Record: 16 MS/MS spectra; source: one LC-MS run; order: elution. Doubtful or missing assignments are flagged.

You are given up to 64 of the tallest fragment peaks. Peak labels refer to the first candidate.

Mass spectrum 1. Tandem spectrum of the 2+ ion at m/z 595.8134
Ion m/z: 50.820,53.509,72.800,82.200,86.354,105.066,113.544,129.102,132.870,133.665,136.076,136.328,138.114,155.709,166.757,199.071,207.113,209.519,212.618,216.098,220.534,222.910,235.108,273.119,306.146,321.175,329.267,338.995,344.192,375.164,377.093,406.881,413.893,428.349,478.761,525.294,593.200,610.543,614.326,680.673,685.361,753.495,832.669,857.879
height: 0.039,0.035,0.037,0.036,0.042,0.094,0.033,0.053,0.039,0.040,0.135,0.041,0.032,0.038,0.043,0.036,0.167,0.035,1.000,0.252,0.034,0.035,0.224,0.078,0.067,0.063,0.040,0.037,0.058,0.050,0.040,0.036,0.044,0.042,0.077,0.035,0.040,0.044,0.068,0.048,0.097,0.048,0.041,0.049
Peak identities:
| m/z | ion |
|---|---|
| 129.102 | y1-18 |
| 136.076 | immonium Y |
| 207.113 | a2 |
| 235.108 | b2 |
| 306.146 | b3 |
| 321.175 | y3 |
| 375.164 | b4-18 |
| 478.761 | y10(2+) |
| 614.326 | y6 |
| 685.361 | y7 |
Peptide candidates:
1. YAASIAHGVSSK | 90%
Mass error: +2.6 ppm | Bond coverage: 5 of 11 | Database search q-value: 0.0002 | Order not fixed by the main ion series: Y1-A2, S4-I5, H7-V9, S10-K12

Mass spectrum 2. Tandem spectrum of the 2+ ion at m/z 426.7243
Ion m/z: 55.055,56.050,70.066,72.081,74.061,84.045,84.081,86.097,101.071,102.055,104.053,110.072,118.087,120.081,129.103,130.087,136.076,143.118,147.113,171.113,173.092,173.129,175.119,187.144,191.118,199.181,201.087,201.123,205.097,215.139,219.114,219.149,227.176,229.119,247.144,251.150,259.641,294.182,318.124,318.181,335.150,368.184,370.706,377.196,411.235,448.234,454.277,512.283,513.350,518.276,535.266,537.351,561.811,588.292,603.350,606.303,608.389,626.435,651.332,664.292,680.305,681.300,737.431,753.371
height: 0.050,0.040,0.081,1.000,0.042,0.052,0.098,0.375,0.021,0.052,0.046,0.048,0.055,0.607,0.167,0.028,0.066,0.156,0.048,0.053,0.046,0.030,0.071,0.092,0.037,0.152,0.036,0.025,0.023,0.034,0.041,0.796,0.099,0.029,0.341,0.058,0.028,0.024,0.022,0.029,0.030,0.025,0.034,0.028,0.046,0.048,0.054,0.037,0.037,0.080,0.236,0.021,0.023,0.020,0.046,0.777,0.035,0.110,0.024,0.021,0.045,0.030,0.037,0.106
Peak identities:
| m/z | ion |
|---|---|
| 72.081 | immonium V |
| 86.097 | immonium L/I |
| 120.081 | immonium F |
| 173.129 | SI-28 internal |
| 175.119 | y1 |
| 191.118 | FA-28 internal |
| 201.123 | SI internal |
| 219.114 | FA internal |
| 219.149 | a2 |
| 247.144 | b2 |
| 318.124 | y2-17 |
| 318.181 | b3 |
| 335.150 | y2 |
| 368.184 | y6-18(2+) |
| 448.234 | y3 |
| 535.266 | y4 |
| 588.292 | y5-18 |
| 606.303 | y5 |
| 753.371 | y6 |
Peptide candidates:
1. VFASIC(cam)R | 99%
Mass error: +2.0 ppm | Bond coverage: 6 of 6 | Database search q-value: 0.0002 | Order not fixed by the main ion series: none

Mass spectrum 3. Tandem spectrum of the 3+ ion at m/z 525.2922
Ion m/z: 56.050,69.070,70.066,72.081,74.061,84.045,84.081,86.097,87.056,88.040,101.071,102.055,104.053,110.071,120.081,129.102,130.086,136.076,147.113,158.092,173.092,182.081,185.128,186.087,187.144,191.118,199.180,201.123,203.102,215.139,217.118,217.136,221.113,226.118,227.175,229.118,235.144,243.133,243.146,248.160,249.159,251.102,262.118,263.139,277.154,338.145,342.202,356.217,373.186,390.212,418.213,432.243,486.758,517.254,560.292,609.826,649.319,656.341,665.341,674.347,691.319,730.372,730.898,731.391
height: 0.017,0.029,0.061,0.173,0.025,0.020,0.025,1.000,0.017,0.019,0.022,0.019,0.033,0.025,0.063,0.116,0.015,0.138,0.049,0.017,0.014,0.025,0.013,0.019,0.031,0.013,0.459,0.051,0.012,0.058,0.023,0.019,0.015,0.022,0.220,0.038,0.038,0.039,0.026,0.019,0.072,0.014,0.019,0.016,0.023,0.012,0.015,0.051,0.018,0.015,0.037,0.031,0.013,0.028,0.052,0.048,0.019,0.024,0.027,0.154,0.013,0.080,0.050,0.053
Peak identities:
| m/z | ion |
|---|---|
| 70.066 | immonium P |
| 72.081 | immonium V |
| 74.061 | y1(2+) |
| 84.045 | immonium E-18 |
| 84.081 | immonium K-17 |
| 86.097 | immonium L/I |
| 87.056 | immonium N |
| 102.055 | immonium E |
| 120.081 | immonium F |
| 129.102 | y1-18 |
| 130.086 | y1-17 |
| 147.113 | y1 |
| 199.180 | a2 |
| 201.123 | EV-28 internal |
| 215.139 | LE-28 internal |
| 227.175 | b2 |
| 229.118 | EV internal |
| 243.133 | LE internal |
| 243.146 | NK internal |
| 248.160 | y2 |
| 262.118 | FN internal |
| 342.202 | LEV internal |
| 356.217 | b3 |
| 390.212 | FNK internal |
| 432.243 | y4 |
| 486.758 | y9(2+) |
| 560.292 | y10(2+) |
| 609.826 | y11(2+) |
| 665.341 | y12-18(2+) |
| 674.347 | y12(2+) |
| 730.372 | y7 |
Peptide candidates:
1. ILEVFNKPSNPSTK | 99%
Mass error: +2.3 ppm | Bond coverage: 8 of 13 | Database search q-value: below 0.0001 | Order not fixed by the main ion series: N6-K7, P8-N10, P11-S12

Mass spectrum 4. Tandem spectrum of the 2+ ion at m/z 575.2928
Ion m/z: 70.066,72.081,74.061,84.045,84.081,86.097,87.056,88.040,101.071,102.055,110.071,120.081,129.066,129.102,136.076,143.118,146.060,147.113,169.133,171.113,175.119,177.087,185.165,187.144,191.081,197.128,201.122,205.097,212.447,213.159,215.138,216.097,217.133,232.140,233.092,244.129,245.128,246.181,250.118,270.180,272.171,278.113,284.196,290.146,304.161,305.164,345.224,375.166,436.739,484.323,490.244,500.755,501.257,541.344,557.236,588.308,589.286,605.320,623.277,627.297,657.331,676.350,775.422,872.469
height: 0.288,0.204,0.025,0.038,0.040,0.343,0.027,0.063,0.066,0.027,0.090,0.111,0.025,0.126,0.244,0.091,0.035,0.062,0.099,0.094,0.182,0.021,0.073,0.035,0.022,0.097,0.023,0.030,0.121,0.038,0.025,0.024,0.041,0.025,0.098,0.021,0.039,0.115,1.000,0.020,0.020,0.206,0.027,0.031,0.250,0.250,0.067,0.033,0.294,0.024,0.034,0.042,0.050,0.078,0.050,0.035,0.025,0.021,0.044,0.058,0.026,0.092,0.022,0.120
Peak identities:
| m/z | ion |
|---|---|
| 70.066 | immonium P |
| 72.081 | immonium V |
| 84.081 | immonium K-17 |
| 86.097 | immonium L/I |
| 87.056 | a1 |
| 88.040 | immonium D |
| 129.102 | y1-18 |
| 136.076 | immonium Y |
| 147.113 | y1 |
| 169.133 | PV-28 internal |
| 197.128 | PV internal |
| 201.122 | SI internal |
| 246.181 | y2 |
| 250.118 | a2 |
| 278.113 | b2 |
| 375.166 | b3 |
| 436.739 | y8(2+) |
| 627.297 | PVSIDD internal |
| 676.350 | y6 |
| 775.422 | y7 |
| 872.469 | y8 |
Peptide candidates:
1. NYPVSIDDVK | 99%
Mass error: -0.3 ppm | Bond coverage: 5 of 9 | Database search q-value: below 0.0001 | Order not fixed by the main ion series: N1-Y2, S5-D8

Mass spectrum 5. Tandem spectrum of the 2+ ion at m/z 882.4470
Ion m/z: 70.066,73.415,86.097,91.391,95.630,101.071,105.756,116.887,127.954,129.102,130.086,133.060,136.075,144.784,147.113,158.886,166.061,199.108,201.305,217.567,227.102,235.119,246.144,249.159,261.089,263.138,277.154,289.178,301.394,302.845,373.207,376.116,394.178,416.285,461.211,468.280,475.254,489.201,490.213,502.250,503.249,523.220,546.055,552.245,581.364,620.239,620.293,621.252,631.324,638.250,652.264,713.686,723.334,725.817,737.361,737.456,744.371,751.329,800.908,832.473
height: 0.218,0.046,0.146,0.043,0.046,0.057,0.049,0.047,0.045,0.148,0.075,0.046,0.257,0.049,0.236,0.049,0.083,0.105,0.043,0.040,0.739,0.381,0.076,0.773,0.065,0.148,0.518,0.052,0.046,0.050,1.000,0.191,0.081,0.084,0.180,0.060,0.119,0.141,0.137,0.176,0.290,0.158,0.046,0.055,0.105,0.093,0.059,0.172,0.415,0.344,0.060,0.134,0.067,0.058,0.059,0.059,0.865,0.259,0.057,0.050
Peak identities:
| m/z | ion |
|---|---|
| 70.066 | immonium P |
| 86.097 | immonium L/I |
| 129.102 | y1-18 |
| 130.086 | y1-17 |
| 136.075 | immonium Y |
| 147.113 | y1 |
| 199.108 | PE-28 internal |
| 227.102 | PE internal |
| 235.119 | PH internal |
| 249.159 | a2 |
| 277.154 | b2 |
| 373.207 | y3 |
| 461.211 | PEPH internal |
| 475.254 | a4 |
| 502.250 | y4 |
| 503.249 | b4 |
| 631.324 | y11(2+) |
| 737.361 | b6 |
| 744.371 | y13(2+) |
| 800.908 | y14(2+) |
Peptide candidates:
1. YLPEPHPESLVEPEK | 99%
Mass error: +1.0 ppm | Bond coverage: 7 of 14 | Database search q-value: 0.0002 | Order not fixed by the main ion series: P3-E4, P5-H6, P7-V11, P13-E14

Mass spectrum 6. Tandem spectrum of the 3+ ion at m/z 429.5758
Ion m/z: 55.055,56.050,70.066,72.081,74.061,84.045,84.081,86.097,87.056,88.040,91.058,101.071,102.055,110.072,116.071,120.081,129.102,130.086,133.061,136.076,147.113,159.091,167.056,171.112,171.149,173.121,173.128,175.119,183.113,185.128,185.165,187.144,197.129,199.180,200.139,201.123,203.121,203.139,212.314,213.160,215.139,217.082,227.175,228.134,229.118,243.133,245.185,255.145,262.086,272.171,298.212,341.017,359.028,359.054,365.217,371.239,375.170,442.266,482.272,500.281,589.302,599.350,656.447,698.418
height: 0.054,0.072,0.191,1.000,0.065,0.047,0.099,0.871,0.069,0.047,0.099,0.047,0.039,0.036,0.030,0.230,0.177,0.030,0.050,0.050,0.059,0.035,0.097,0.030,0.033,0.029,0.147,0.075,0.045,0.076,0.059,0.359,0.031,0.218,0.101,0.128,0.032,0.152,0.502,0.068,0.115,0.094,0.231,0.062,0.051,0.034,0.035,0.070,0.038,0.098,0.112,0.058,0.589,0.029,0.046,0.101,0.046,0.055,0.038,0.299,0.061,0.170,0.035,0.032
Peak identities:
| m/z | ion |
|---|---|
| 70.066 | immonium P |
| 72.081 | immonium V |
| 74.061 | a1 |
| 84.045 | immonium E-18 |
| 86.097 | immonium L/I |
| 87.056 | immonium N |
| 102.055 | immonium E |
| 175.119 | y1 |
| 187.144 | a2 |
| 197.129 | b2-18 |
| 199.180 | IL-28 internal |
| 200.139 | LN-28 internal |
| 201.123 | VE-28 internal |
| 215.139 | b2 |
| 227.175 | IL internal |
| 228.134 | LN internal |
| 229.118 | VE internal |
| 255.145 | y2-17 |
| 262.086 | NM(ox) internal |
| 272.171 | y2 |
| 371.239 | y3 |
| 375.170 | LNM(ox) internal |
| 442.266 | b4 |
| 482.272 | y4-18 |
| 500.281 | y4 |
| 589.302 | b5 |
| 599.350 | y5 |
| 698.418 | y6 |
Peptide candidates:
1. TILNM(ox)VVEVPR | 99%
Mass error: -0.6 ppm | Bond coverage: 8 of 10 | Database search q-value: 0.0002 | Order not fixed by the main ion series: T1-I2, L3-N4

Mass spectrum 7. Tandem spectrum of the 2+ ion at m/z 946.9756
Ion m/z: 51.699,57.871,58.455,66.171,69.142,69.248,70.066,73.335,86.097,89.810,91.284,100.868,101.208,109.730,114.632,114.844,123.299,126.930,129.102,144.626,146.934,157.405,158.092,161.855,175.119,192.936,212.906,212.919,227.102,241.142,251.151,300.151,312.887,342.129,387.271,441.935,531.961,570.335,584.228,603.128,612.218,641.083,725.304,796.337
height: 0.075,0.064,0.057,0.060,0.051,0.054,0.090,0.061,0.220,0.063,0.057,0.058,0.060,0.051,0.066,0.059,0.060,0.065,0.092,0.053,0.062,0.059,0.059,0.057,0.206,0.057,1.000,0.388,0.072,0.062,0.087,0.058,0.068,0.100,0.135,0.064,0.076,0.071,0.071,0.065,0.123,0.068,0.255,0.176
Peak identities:
| m/z | ion |
|---|---|
| 70.066 | immonium P |
| 86.097 | immonium L/I |
| 158.092 | y1-17 |
| 175.119 | y1 |
| 387.271 | y3 |
| 612.218 | b5 |
| 725.304 | b6 |
| 796.337 | b7 |
Peptide candidates:
1. EANC(cam)HLAPVAAWADIVR | 90%
Mass error: +0.2 ppm | Bond coverage: 5 of 16 | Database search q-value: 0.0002 | Order not fixed by the main ion series: E1-H5, P8-D14, I15-V16

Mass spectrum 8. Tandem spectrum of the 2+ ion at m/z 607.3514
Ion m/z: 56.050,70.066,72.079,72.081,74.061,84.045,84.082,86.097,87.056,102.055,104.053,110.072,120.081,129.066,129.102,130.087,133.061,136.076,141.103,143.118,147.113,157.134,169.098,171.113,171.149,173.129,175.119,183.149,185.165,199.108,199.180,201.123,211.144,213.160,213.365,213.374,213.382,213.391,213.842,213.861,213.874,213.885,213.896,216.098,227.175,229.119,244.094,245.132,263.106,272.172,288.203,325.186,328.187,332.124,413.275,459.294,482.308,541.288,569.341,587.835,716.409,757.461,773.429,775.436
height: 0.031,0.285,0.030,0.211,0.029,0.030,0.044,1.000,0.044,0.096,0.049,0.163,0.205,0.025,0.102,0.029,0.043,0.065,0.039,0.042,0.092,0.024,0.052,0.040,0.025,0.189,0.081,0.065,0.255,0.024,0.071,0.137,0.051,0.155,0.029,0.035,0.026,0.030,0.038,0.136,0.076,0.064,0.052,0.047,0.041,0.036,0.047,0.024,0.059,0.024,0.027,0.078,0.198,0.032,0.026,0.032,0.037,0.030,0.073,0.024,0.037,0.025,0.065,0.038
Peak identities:
| m/z | ion |
|---|---|
| 70.066 | immonium P |
| 72.081 | immonium V |
| 86.097 | immonium L/I |
| 120.081 | immonium F |
| 143.118 | IG-28 internal |
| 171.113 | IG internal |
| 175.119 | y1 |
| 183.149 | PL-28 internal |
| 185.165 | a2 |
| 201.123 | DI-28 internal |
| 211.144 | PL internal |
| 213.160 | b2 |
| 229.119 | DI internal |
| 272.172 | y2 |
| 328.187 | b3 |
| 482.308 | y4 |
| 569.341 | y5 |
| 716.409 | y6 |
| 773.429 | y7 |
Peptide candidates:
1. LVDIGFSPLPR | 99%
Mass error: +1.3 ppm | Bond coverage: 8 of 10 | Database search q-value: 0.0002 | Order not fixed by the main ion series: L1-V2, P8-L9

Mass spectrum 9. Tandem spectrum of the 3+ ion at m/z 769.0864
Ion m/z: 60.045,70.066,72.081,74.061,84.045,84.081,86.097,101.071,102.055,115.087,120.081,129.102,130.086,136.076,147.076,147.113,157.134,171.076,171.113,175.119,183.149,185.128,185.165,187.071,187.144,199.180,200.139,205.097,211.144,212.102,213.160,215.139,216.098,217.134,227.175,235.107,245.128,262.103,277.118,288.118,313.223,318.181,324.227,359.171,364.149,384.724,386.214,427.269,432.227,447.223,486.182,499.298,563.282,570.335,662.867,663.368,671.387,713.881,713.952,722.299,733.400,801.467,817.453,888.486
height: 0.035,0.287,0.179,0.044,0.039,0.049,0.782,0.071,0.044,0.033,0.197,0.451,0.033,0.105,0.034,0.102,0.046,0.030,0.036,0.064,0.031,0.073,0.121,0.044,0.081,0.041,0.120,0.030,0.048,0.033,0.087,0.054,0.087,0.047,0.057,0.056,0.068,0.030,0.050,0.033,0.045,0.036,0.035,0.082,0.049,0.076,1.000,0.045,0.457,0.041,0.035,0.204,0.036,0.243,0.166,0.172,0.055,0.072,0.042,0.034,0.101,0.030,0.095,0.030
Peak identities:
| m/z | ion |
|---|---|
| 60.045 | immonium S |
| 70.066 | immonium P |
| 84.045 | immonium E-18 |
| 84.081 | immonium K-17 |
| 86.097 | immonium L/I |
| 101.071 | immonium Q |
| 102.055 | immonium E |
| 120.081 | immonium F |
| 136.076 | immonium Y |
| 157.134 | a2 |
| 175.119 | y1 |
| 183.149 | PL-28 internal |
| 185.128 | b2 |
| 199.180 | LL-28 internal |
| 200.139 | AK internal |
| 211.144 | PL internal |
| 212.102 | NP internal |
| 216.098 | SQ internal |
| 217.134 | PF-28 internal |
| 227.175 | LL internal |
| 235.107 | SF internal |
| 245.128 | PF internal |
| 277.118 | FE internal |
| 313.223 | b3 |
| 324.227 | PLL internal |
| 359.171 | PFN internal |
| 364.149 | SFE internal |
| 384.724 | b7(2+) |
| 386.214 | y3 |
| 499.298 | y4 |
| 570.335 | y5 |
| 671.387 | b6 |
| 733.400 | y6 |
Peptide candidates:
1. IAKPFNPLLSQSFEYAIPNR | 90%
Mass error: +4.6 ppm | Bond coverage: 9 of 19 | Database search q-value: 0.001 | Order not fixed by the main ion series: I1-A2, P4-N6, L8-E14, P18-N19

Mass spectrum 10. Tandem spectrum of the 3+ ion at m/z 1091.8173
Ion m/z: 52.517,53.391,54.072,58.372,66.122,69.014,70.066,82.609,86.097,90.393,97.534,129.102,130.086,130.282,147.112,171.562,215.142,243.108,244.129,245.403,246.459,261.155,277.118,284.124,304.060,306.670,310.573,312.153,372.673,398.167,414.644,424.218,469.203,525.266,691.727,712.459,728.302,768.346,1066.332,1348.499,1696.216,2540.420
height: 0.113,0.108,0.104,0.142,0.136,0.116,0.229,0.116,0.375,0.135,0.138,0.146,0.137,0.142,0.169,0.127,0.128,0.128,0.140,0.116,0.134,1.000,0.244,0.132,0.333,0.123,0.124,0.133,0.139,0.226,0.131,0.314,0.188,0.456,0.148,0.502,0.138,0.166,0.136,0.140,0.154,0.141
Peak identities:
| m/z | ion |
|---|---|
| 70.066 | immonium P |
| 86.097 | immonium L/I |
| 129.102 | y1-18 |
| 130.086 | y1-17 |
| 147.112 | y1 |
| 243.108 | GNA internal |
| 244.129 | y2-17 |
| 261.155 | y2 |
| 277.118 | b2 |
| 284.124 | PEG internal |
| 398.167 | PEGN internal |
| 424.218 | y3 |
| 469.203 | PEGNA internal |
| 525.266 | y4 |
| 768.346 | y7 |
Peptide candidates:
1. EFIGEHPDYLPEGNAMQFLSDDGGETYNK | 60%

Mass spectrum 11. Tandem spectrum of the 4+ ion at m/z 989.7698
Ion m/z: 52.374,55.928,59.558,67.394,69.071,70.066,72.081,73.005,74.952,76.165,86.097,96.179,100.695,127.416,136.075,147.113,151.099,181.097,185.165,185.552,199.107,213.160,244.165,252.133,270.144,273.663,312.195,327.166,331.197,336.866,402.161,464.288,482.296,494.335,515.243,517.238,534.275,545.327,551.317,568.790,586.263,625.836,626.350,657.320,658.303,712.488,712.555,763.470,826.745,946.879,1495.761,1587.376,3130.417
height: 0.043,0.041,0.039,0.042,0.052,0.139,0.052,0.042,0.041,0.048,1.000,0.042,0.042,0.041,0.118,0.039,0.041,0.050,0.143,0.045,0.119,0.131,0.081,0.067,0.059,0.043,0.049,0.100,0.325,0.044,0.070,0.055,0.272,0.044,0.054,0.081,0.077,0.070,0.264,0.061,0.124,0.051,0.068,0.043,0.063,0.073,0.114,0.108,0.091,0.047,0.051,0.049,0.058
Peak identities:
| m/z | ion |
|---|---|
| 70.066 | immonium P |
| 72.081 | immonium V |
| 86.097 | immonium L/I |
| 136.075 | immonium Y |
| 181.097 | PT-18 internal |
| 185.165 | a2 |
| 199.107 | PT internal |
| 213.160 | b2 |
| 252.133 | PTA-18 internal |
| 270.144 | PTA internal |
| 327.166 | PTQ internal |
| 464.288 | b5-18 |
| 482.296 | b5 |
| 517.238 | PQGYA internal |
| 534.275 | y8(2+) |
| 551.317 | PTAPAL internal |
| 568.790 | y9-18(2+) |
| 626.350 | PTQSLV internal |
| 763.470 | b8 |
Peptide candidates:
1. LVPTAPALPQGYASIPTQSLVPDVLSDASTKEEYLER | 60%

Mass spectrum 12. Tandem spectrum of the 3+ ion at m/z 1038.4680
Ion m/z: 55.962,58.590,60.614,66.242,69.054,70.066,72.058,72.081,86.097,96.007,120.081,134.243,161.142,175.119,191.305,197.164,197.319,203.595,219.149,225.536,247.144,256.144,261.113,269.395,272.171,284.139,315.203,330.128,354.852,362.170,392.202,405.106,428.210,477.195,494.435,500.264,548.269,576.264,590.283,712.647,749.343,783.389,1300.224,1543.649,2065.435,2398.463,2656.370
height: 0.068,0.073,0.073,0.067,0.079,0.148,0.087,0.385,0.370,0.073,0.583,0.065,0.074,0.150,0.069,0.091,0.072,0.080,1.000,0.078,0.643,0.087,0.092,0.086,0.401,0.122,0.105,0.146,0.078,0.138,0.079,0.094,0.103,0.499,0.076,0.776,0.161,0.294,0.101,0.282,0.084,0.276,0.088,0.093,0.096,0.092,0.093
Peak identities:
| m/z | ion |
|---|---|
| 70.066 | immonium P |
| 72.081 | immonium V |
| 86.097 | immonium L/I |
| 120.081 | immonium F |
| 175.119 | y1 |
| 219.149 | a2 |
| 247.144 | b2 |
| 256.144 | PW-28 internal |
| 272.171 | y2 |
| 284.139 | PW internal |
| 330.128 | VDD internal |
| 362.170 | b3 |
| 392.202 | y6(2+) |
| 405.106 | EC(cam)D internal |
| 477.195 | b4 |
| 500.264 | y4 |
| 548.269 | a5 |
| 576.264 | b5 |
| 783.389 | y6 |
Peptide candidates:
1. FVDDVLMNGEGMKDIVEC(cam)DYPWPMPR | 90%
Mass error: +0.6 ppm | Bond coverage: 8 of 25 | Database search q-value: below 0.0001 | Order not fixed by the main ion series: F1-V2, L6-Y20, P21-W22, P23-M24

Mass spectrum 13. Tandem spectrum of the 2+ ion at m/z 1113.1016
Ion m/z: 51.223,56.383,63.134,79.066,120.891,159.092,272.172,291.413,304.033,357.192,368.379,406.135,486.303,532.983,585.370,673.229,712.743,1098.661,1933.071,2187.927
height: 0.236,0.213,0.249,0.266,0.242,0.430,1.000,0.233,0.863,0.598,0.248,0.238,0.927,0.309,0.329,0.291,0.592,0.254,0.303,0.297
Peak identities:
| m/z | ion |
|---|---|
| 159.092 | immonium W |
| 272.172 | y2 |
| 357.192 | b3 |
| 486.303 | y4 |
| 585.370 | y5 |
Peptide candidates:
1. VAWVGDTNNITNELLVTLPR | 60%

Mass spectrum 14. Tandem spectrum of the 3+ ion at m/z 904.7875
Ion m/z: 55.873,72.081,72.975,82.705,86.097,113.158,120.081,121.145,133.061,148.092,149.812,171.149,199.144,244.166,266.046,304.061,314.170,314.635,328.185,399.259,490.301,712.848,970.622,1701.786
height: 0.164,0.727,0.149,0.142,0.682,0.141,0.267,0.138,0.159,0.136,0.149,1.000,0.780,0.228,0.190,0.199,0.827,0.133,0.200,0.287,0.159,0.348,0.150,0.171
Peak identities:
| m/z | ion |
|---|---|
| 72.081 | immonium V |
| 86.097 | immonium L/I |
| 120.081 | immonium F |
| 171.149 | a2 |
| 199.144 | b2 |
| 244.166 | y2 |
| 314.170 | b3 |
| 328.185 | VDL internal |
| 490.301 | y4 |
Peptide candidates:
1. VVDLSALC(cam)DALESDHLAGAAVDVFPK | 60%

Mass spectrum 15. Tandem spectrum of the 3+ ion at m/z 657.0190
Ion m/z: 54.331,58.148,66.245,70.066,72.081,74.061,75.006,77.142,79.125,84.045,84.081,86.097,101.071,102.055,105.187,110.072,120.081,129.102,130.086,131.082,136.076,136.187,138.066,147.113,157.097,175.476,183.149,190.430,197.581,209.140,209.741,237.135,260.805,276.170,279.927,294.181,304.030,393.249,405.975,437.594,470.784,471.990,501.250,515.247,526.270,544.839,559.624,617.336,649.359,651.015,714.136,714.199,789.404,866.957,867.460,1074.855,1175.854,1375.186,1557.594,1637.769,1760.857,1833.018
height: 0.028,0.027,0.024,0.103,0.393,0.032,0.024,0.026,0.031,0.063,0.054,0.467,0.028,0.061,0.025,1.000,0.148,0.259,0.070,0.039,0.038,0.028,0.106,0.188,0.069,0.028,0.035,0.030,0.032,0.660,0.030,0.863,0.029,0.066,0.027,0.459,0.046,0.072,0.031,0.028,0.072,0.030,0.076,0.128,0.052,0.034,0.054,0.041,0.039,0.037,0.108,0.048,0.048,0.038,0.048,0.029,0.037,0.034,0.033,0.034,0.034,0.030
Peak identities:
| m/z | ion |
|---|---|
| 70.066 | immonium P |
| 72.081 | immonium V |
| 74.061 | y1(2+) |
| 84.045 | immonium Q-17 |
| 84.081 | immonium K-17 |
| 86.097 | immonium L/I |
| 101.071 | immonium Q |
| 110.072 | immonium H |
| 120.081 | immonium F |
| 129.102 | y1-18 |
| 130.086 | y1-17 |
| 147.113 | y1 |
| 157.097 | VG internal |
| 209.140 | a2 |
| 237.135 | b2 |
| 276.170 | y2-18 |
| 294.181 | y2 |
| 393.249 | y3 |
| 470.784 | y8(2+) |
| 515.247 | b9(2+) |
| 617.336 | y5 |
| 651.015 | p-18(3+) |
| 866.957 | y15(2+) |
| 867.460 | y15(2+)+i |
Peptide candidates:
1. HVGQNLQDHPILSHVFK | 90%
Mass error: +1.1 ppm | Bond coverage: 6 of 16 | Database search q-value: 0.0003 | Order not fixed by the main ion series: H1-V2, G3-H9, P10-L12, S13-H14

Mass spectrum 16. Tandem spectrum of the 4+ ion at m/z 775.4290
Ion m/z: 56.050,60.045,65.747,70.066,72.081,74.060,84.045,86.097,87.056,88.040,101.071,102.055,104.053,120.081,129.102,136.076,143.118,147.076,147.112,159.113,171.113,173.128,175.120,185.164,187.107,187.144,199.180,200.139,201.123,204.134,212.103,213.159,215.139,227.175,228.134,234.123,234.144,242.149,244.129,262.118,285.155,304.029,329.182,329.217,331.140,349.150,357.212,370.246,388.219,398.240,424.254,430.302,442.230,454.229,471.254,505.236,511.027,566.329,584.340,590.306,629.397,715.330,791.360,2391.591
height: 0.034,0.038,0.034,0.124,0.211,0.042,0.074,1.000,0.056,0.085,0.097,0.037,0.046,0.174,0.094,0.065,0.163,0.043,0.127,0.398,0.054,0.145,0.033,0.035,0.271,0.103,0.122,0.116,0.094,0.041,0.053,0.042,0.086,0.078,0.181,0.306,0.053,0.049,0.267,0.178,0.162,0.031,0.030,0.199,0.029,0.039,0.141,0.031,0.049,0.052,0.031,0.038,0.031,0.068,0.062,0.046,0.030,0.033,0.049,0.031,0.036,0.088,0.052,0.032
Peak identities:
| m/z | ion |
|---|---|
| 60.045 | a1 |
| 70.066 | immonium P |
| 72.081 | immonium V |
| 74.060 | y1(2+) |
| 84.045 | immonium Q-17 |
| 86.097 | immonium L/I |
| 87.056 | immonium N |
| 88.040 | immonium D |
| 101.071 | immonium Q |
| 120.081 | immonium F |
| 129.102 | y1-18 |
| 143.118 | GI-28 internal |
| 147.112 | y1 |
| 159.113 | a2 |
| 171.113 | GI internal |
| 173.128 | TV-28 internal |
| 187.107 | b2 |
| 187.144 | LT-28 internal |
| 199.180 | LL-28 internal |
| 200.139 | IN-28 internal |
| 201.123 | TV internal |
| 204.134 | y2 |
| 215.139 | LT internal |
| 227.175 | LL internal |
| 228.134 | IN internal |
| 244.129 | b3 |
| 285.155 | GIN internal |
| 329.182 | NLT internal |
| 329.217 | a4 |
| 357.212 | b4 |
| 388.219 | y4 |
| 398.240 | GINL internal |
| 454.229 | b5-17 |
| 471.254 | b5 |
| 566.329 | b6-18 |
| 584.340 | b6 |
| 629.397 | y6 |
Peptide candidates:
1. SVGINLTIDDFQTVSDRVPLLADLKPSGK | 90%
Mass error: +6.8 ppm | Bond coverage: 9 of 28 | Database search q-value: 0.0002 | Order not fixed by the main ion series: S1-V2, T7-D23, L24-K25, P26-S27

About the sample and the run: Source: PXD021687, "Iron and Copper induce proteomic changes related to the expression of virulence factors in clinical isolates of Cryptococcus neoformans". Sample organism: Cryptococcus neoformans VNI. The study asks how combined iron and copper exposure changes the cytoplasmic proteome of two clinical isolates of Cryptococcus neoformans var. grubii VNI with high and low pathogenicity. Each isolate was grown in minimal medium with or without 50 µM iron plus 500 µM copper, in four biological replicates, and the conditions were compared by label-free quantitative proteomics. Sample details: strain: clinical isolate 2807 (VNI); material: cytoplasmic protein extract of yeast cells; medium: minimal medium. Proteolytic enzyme: trypsin. Data acquired on Q Exactive HF.